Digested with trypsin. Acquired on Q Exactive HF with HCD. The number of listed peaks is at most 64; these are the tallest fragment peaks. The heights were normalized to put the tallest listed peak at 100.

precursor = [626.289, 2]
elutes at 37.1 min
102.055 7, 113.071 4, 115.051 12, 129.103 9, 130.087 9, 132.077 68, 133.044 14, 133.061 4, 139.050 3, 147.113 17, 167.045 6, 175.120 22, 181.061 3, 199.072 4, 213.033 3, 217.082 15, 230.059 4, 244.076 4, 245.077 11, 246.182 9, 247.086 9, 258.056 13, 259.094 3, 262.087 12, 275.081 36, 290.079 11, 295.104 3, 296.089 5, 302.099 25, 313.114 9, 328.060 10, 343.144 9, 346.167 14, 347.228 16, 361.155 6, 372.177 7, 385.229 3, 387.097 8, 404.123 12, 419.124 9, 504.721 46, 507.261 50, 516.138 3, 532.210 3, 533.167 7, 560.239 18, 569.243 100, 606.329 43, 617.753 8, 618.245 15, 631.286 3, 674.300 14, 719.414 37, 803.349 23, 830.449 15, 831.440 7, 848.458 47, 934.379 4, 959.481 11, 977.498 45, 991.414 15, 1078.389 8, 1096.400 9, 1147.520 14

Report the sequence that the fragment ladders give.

Precursor m/z 626.289 at 2+ works out to 1250.563 Da neutral mass.

Starting from water plus a proton (19.018), the y series reads from the C-terminus:
y1 147.113: +128.095 = K
y2 246.182: +99.069 = V
y3 347.228: +101.046 = T
y4 507.261: +160.033 = C(+57.02)
y5 606.329: +99.068 = V
y6 719.414: +113.085 = L/I
y7 848.458: +129.044 = E
y8 977.498: +129.040 = E
From the final y ion to the whole peptide (MH+): 274.07 = possibly C(+57.02) + N

b-ion ladder, read starting at the N-terminus, from a single proton (1.007):
b2 275.081: +274.074 = possibly C(+57.02) + N
b3 404.123: +129.042 = E
b4 533.167: +129.044 = E

From these steps alone: (274.074 Da)EELVC(+57.02)TVK. Read L as L or I.

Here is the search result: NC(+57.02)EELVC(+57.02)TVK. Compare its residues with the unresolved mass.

Gap 274.074 -> NC(+57.02) (274.074)
Its calculated mass is 1250.564 Da, and the precursor gives 1250.563.

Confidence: 99%
Annotation:
- y1, 147.113
- y2, 246.182
- y3, 347.228
- y4, 507.261
- y5, 606.329
- y6, 719.414
- y7, 848.458
- y8, 977.498
- b2, 275.081
- b3, 404.123
- b4, 533.167
- y1-H2O, 129.103
- y1-NH3, 130.087
- y7-H2O, 830.449
- y8-H2O, 959.481
- b2-NH3, 258.056
- b3-NH3, 387.097
- b4-NH3, 516.138
- a2, 247.086
- internal-VC(+57.02)T-H2O, 343.144
- internal-VC(+57.02)T, 361.155
- internal-EEL, 372.177
- internal-C(+57.02)EE, 419.124
- internal-C(+57.02)EEL, 532.210
- imm(E), 102.055
- imm(C(cam)), 133.044